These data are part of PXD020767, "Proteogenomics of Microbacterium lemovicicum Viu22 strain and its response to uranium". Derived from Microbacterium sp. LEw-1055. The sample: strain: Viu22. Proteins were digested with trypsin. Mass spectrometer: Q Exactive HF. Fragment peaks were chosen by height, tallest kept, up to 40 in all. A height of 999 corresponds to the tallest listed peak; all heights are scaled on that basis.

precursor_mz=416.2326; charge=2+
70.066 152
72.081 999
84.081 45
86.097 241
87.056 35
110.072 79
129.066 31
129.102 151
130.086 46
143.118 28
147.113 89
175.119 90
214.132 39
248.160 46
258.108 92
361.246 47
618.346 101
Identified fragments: {"imm V": 72.081, "imm K-NH3": 84.081, "imm L/I": 86.097, "a2": 87.056, "internal GA": 129.066, "y1-H2O": 129.102, "y1-NH3": 130.086, "y1": 147.113, "y2": 248.160, "internal GAE": 258.108, "y3": 361.246, "y6": 618.346}
Assignment: GGVGAELTK
Estimated confidence: 99%
Formula: C35H62N10O13; Theoretical neutral mass: 830.4498 Da; Precursor error: +1.0 ppm; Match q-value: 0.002; Order not shown by the fragments: G1-V3, G4-E6